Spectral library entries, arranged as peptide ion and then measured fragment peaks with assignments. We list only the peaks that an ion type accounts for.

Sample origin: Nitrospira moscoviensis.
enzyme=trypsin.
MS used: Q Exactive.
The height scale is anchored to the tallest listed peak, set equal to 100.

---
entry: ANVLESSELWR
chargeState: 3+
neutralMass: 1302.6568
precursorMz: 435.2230
mz_array: [474.28,361.20,285.16,186.09,175.12,169.06,158.09,112.09,102.06]
intensity_array: [15,13,38,100,53,18,27,20,36]
annotation: ["y3","y2","b3","b2","y1","b2-NH3","a2","imm R-NH3","imm E"]
Estimated confidence: 0.98

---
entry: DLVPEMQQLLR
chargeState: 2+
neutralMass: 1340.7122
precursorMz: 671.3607
mz_array: [1113.63,1014.54,917.47,788.44,507.77,229.12,227.10,201.12,199.11,175.12]
intensity_array: [13,91,29,54,34,88,30,100,29,38]
annotation: ["y9","y8","y7","y6","y8(2+)","b2","internal-PE","a2","internal-PE-CO","y1"]
Estimated confidence: 0.99

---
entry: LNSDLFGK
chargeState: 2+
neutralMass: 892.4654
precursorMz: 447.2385
mz_array: [666.34,464.28,351.20,211.11,204.13,147.11,130.09,129.10,120.08,87.06,86.10,84.08]
intensity_array: [5,4,9,5,12,5,4,22,16,3,100,12]
annotation: ["y6","y4","y3","b2-NH3","y2","y1","y1-NH3","y1-H2O","imm F","imm N","imm L/I","imm K-NH3"]
Estimated confidence: 0.99

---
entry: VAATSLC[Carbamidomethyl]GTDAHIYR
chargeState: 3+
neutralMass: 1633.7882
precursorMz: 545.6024
mz_array: [1092.49,932.46,659.36,343.20,338.18,244.13,242.15,201.12,175.12,173.13,171.11,143.12,143.08,136.08,133.04]
intensity_array: [23,22,18,19,23,12,13,15,27,16,59,100,10,38,11]
annotation: ["y9","y8","y5","b4","y2","internal-AAT","b3","internal-SL","y1","internal-SL-CO","b2","a2","internal-AA","imm Y","imm C(cam)"]
Estimated confidence: 0.99

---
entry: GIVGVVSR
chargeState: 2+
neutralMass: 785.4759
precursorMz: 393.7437
mz_array: [616.37,517.31,361.22,262.15,175.12,171.11,157.10,143.12,129.10,86.10,72.08]
intensity_array: [20,51,11,9,32,27,9,96,32,76,100]
annotation: ["y6","y5","y3","y2","y1","b2","internal-VG","a2","internal-VG-CO","imm L/I","imm V"]
Estimated confidence: 0.99